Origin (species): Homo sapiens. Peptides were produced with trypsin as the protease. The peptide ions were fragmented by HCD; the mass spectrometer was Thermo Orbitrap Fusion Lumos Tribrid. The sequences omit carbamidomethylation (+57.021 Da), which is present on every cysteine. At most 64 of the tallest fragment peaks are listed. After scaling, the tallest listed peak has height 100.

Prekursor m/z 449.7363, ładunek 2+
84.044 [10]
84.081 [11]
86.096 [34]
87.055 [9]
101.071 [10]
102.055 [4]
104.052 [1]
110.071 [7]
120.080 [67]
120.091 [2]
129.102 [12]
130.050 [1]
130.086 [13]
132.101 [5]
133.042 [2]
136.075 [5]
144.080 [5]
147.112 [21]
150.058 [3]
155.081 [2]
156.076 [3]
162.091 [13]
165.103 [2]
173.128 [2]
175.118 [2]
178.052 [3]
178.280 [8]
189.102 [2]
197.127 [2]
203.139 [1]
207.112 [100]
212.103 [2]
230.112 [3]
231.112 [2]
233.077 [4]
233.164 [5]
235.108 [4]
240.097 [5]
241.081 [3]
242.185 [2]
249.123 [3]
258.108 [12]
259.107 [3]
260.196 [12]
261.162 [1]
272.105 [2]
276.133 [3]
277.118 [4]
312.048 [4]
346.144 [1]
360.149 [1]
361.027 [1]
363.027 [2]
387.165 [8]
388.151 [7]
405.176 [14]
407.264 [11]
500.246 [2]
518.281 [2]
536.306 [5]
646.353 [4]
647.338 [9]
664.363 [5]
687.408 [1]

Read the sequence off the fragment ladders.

Neutral mass 897.458 Da (precursor m/z 449.7363, 2+).

Take water plus a proton (19.018) as the start and read the y series from the C-terminus:
y1 147.112: +128.094 = K
y2 260.196: +113.084 = L/I
y3 407.264: +147.068 = F
y4 536.306: +129.042 = E
y5 664.363: +128.057 = Q
Taking the last y ion from MH+ leaves 234.10 = possibly A + Y, or F + S, or H + P (order not shown)

Together the steps give [234.10 Da]QEFLK, with each open stretch written as its mass. Mass does not tell L from I, so L stands for either.

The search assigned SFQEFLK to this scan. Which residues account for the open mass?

234.10 Da is SF, whose residues add up to 234.100.
Total: 897.460 Da calculated, 897.458 Da from the precursor.

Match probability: 99%
Annotation: y1 +K 147.112; y2 +L 260.196; y3 +F 407.264; y4 +E 536.306; y5 +Q 664.363; b2 +SF 235.108; y1-H2O 129.102; y1-NH3 130.086; y2-H2O 242.185; y5-H2O 646.353; y5-NH3 647.338; a2 207.112; internal-QE-CO 230.112; internal-QE-H2O 240.097; internal-EF-CO 249.123; internal-QE 258.108; internal-EF-H2O 259.107; internal-FQ 276.133; internal-EF 277.118; internal-FQE-H2O 387.165; internal-FQE 405.176; imm(E-H2O) 84.044; imm(K-NH3) 84.081; imm(L/I) 86.096; imm(Q) 101.071; imm(E) 102.055; imm(F) 120.080